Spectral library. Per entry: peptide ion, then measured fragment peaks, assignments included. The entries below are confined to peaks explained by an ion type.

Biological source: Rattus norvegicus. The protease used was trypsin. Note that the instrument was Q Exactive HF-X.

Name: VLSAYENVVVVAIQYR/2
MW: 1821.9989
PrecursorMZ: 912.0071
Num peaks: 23
213.160 19 b2
282.180 19 b3-H2O
300.190 14 b3
322.140 13 int(SAY)
338.180 7 y2
343.160 9 int(ENV)
353.220 13 b4-H2O
449.210 5 y3-NH3
451.180 6 int(SAYE)
466.240 15 y3
579.320 15 y4
650.360 43 y5
749.430 40 y6
777.370 6 b7
848.500 60 y7
876.450 7 b8
947.570 100 y8
1046.640 24 y9
1160.680 43 y10
1289.720 40 y11
1452.790 30 y12
1523.820 9 y13
1610.850 17 y14
Confidence in the match: 0.99